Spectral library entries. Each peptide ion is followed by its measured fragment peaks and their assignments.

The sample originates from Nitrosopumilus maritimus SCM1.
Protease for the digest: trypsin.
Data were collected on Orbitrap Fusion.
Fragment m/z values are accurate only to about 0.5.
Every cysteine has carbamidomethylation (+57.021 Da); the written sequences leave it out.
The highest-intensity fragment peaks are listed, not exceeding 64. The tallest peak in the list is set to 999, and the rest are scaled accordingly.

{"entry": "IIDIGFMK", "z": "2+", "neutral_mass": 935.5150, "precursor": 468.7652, "peak_list": [[101.11, 128], [104.06, 329, "immonium M"], [120.09, 617, "immonium F"], [129.15, 569, "y1-H2O"], [130.19, 444], [136.11, 241], [147.13, 505, "y1"], [159.17, 358], [175.17, 165], [183.19, 171], [187.20, 413], [199.24, 926, "a2"], [200.23, 163], [201.21, 288], [203.18, 121], [217.16, 142], [218.19, 249], [219.18, 118], [226.20, 116], [227.17, 206, "b2"], [229.19, 185], [244.17, 149], [245.12, 231], [247.12, 159], [251.22, 128], [260.30, 282, "y2-H2O"], [261.20, 146], [275.30, 270], [278.24, 284, "y2"], [286.21, 278], [298.24, 118, "y5(2+)"], [315.20, 126], [317.28, 124], [342.27, 115, "b3"], [375.29, 158], [376.25, 455], [390.30, 183], [405.28, 131], [425.27, 139, "y3"], [433.25, 230], [482.33, 308, "y4"], [488.39, 188], [503.41, 157], [534.34, 127], [539.31, 161], [557.33, 154], [593.28, 154], [595.38, 410, "y5"], [596.35, 214, "y5 isotope"], [596.91, 169], [616.43, 240], [629.28, 153], [635.44, 348], [636.42, 150], [637.85, 138], [638.28, 134], [652.40, 209], [653.36, 189], [693.35, 156, "y6-NH3"], [710.43, 999, "y6"], [711.41, 412, "y6 isotope"], [823.52, 331, "y7"], [824.48, 189, "y7 isotope"], [930.57, 133]]}
Chance of being right: 0.99

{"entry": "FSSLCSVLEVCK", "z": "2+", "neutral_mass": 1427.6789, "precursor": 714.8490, "peak_list": [[120.14, 192], [129.07, 106, "y1-H2O"], [130.13, 62], [133.12, 120], [136.07, 53], [147.10, 114, "y1"], [162.05, 63], [173.12, 173], [187.18, 103], [201.13, 61], [207.15, 284, "a2"], [217.13, 145, "b2-H2O"], [235.11, 204, "b2"], [244.14, 57], [253.17, 65], [270.18, 77], [274.13, 54], [282.23, 54], [286.14, 129], [304.15, 475, "b3-H2O"], [305.11, 67], [307.16, 364, "y2"], [322.15, 136, "b3"], [343.15, 51], [361.24, 59], [389.28, 89, "y3-NH3"], [406.26, 221, "y3"], [407.31, 126], [417.23, 100, "b4-H2O"], [429.27, 62], [430.25, 54], [497.80, 93, "y8(2+)"], [498.28, 67], [517.32, 69, "y4-H2O"], [528.14, 52], [529.21, 60], [535.30, 290, "y4"], [588.83, 60, "y10-H2O(2+)"], [589.32, 83], [601.33, 58], [607.32, 56], [648.40, 367, "y5"], [649.38, 87, "y5 isotope"], [688.28, 55], [706.33, 52], [747.46, 205, "y6"], [748.44, 56, "y6 isotope"], [771.50, 67], [834.47, 561, "y7"], [835.46, 178, "y7 isotope"], [957.50, 149], [958.50, 60], [976.40, 53, "y8-H2O"], [994.51, 999, "y8"], [995.51, 380, "y8 isotope"], [1018.54, 69], [1085.57, 66], [1086.58, 59], [1107.59, 202, "y9"], [1108.62, 109, "y9 isotope"], [1194.66, 287, "y10"], [1195.67, 210, "y10 isotope"], [1281.65, 111, "y11"], [1282.69, 68]]}
Chance of being right: 0.99